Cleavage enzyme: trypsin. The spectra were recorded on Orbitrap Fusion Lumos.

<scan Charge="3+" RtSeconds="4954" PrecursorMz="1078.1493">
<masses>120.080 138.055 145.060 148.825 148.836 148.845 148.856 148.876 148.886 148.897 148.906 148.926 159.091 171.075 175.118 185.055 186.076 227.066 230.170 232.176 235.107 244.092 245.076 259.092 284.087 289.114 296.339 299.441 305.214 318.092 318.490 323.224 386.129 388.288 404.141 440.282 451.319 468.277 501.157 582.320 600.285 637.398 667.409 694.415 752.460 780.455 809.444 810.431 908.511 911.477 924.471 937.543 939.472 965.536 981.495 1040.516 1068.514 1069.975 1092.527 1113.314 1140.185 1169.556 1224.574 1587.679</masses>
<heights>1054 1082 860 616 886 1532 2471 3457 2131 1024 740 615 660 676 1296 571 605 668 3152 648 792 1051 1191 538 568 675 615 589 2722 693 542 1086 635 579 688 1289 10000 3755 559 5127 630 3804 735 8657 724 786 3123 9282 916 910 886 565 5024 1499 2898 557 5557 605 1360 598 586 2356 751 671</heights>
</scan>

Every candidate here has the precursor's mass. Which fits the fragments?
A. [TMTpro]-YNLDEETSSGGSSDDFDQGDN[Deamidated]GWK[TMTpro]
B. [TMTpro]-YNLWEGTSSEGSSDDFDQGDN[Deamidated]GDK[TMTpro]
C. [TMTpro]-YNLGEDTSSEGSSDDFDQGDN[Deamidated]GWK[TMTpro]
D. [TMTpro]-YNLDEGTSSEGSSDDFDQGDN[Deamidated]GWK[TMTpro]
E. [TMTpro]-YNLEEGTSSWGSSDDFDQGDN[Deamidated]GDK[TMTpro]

It's A: [TMTpro]-YNLDEETSSGGSSDDFDQGDN[Deamidated]GWK[TMTpro]. Count of matched b and y ions: 13 for A, 3 for B, 9 for C, 11 for D and 3 for E.

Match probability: 0.99
Assigned peaks:
immonium F	120.080
internal-SG	145.060
immonium W	159.091
internal-DE-H2O	227.066
internal-DQ	244.092
internal-DE	245.076
internal-EE	259.092
internal-SSGG	289.114
whole tag	305.214
internal-SDD	318.092
a1	440.282
y1	451.319
b1	468.277
b2	582.320
y2	637.398
a3	667.409
y3	694.415
y4	809.444
b4	810.431
a5	911.477
y5	924.471
b5	939.472
y6	981.495
a6	1040.516
b6	1068.514
y7-NH3	1092.527
b7	1169.556
y8	1224.574